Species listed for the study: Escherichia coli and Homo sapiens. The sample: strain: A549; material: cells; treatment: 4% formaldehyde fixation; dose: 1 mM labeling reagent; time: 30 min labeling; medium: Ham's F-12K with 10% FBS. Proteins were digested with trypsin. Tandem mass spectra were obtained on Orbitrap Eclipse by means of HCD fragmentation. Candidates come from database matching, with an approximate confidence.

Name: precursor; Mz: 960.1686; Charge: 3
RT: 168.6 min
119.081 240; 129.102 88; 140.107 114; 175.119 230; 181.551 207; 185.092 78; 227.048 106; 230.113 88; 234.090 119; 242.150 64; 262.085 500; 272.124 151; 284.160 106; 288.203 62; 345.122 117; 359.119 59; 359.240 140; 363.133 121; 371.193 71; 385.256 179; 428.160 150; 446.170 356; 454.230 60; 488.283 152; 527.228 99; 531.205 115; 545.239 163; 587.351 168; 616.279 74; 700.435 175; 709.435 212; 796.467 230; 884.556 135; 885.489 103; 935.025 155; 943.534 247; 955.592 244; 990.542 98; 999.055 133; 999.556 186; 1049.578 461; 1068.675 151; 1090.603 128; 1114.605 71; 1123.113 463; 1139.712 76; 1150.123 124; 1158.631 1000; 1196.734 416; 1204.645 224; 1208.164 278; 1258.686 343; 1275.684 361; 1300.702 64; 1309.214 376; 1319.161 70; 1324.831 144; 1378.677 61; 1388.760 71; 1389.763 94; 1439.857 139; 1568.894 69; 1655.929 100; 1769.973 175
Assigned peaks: y1 175.119 | internal TQ 230.113 | a2 234.090 | internal GAL 242.150 | b2 262.085 | y2 288.203 | b3-H2O 345.122 | y3 359.240 | b3 363.133 | b4-H2O 446.170 | y4 488.283 | b5-H2O 545.239 | y5 587.351 | b6-H2O 616.279 | y6 700.435 | y7 884.556 | y16++ 885.489 | y17++ 935.025 | y8 955.592 | y18-NH3++ 990.542 | y18++ 999.055 | y18++ iso1 999.556 | y19++ 1049.578 | y9 1068.675 | y20-NH3++ 1114.605 | y20++ 1123.113 | y10 1139.712 | y21-NH3++ 1150.123 | y21++ 1158.631 | y11 1196.734 | y22++ 1208.164 | y23++ 1258.686 | y24-NH3++ 1300.702 | y24++ 1309.214 | y12 1324.831 | y13 1439.857 | y14 1568.894 | y15 1655.929 | y16 1769.973
Plausible peptides:
* TC[+57.0215]TTVAFTQVNSEDKGALAK[+56.0262]LVEAIR - 0.90
Modified residues: carbamidomethylation on C2 and propionylation on K20
Chemical formula: C124H208N34O42S
Error: -2.3 ppm
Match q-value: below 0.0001
Organism: Homo sapiens
Neutral mass: 2877.484 Da
Residues whose order the peaks leave open: T1-C2